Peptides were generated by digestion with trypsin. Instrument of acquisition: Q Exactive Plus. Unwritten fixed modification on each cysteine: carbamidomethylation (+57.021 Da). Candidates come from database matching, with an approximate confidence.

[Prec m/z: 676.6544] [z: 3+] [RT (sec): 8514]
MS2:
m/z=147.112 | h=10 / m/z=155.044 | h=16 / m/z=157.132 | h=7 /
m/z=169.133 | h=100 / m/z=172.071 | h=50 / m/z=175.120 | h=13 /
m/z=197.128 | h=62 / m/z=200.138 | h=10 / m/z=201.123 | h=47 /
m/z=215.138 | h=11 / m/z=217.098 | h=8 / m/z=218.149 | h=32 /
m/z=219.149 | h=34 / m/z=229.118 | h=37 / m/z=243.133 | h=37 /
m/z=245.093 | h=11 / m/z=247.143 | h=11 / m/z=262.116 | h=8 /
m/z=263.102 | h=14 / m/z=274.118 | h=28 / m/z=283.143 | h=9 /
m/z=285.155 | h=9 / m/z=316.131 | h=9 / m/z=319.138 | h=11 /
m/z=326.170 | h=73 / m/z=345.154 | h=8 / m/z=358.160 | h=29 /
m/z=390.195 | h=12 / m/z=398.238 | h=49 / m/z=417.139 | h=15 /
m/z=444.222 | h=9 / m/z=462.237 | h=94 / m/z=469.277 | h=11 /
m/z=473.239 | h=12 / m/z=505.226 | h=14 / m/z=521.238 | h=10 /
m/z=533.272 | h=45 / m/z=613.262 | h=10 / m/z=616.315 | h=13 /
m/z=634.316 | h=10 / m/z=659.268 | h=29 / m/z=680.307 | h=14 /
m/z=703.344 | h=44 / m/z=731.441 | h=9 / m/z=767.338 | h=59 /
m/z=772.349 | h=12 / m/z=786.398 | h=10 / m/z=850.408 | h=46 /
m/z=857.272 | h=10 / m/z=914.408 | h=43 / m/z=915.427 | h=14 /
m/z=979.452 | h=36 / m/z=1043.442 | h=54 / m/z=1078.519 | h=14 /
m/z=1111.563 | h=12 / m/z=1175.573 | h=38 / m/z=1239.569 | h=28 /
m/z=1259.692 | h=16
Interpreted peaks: 147.112 [y1], 155.044 [b2-NH3], 172.071 [b2], 200.138 [y2-H2O], 201.123 [y2-NH3], 218.149 [y2], 316.131 [M[+15.9949]AP internal], 319.138 [b3], 326.170 [PVE internal], 358.160 [DLE internal], 398.238 [y4-CH4SO], 417.139 [b4-NH3], 444.222 [y4-H2O], 462.237 [y4], 469.277 [y5-CH4SO], 473.239 [PVEF internal], 505.226 [FDLE internal], 533.272 [y5], 659.268 [b6-NH3], 680.307 [y6], 703.344 [y7-CH4SO], 767.338 [y7], 772.349 [b7-NH3], 850.408 [y8-CH4SO], 914.408 [y8], 979.452 [y9-CH4SO], 1043.442 [y9], 1078.519 [y10-CH4SO], 1175.573 [y11-CH4SO], 1239.569 [y11]
Potential peptides:
1. GNFDLEIPVEFSM[+15.9949]APM[+15.9949]AK, near certain, 99%
Mods: oxidation on M13 and oxidation on M16 | Chemical formula: C90H138N20O29S2 | Calculated monoisotopic mass: 2026.9380 Da | Mass error: +1.7 ppm | Backbone bonds with an ion: 11 of 17 | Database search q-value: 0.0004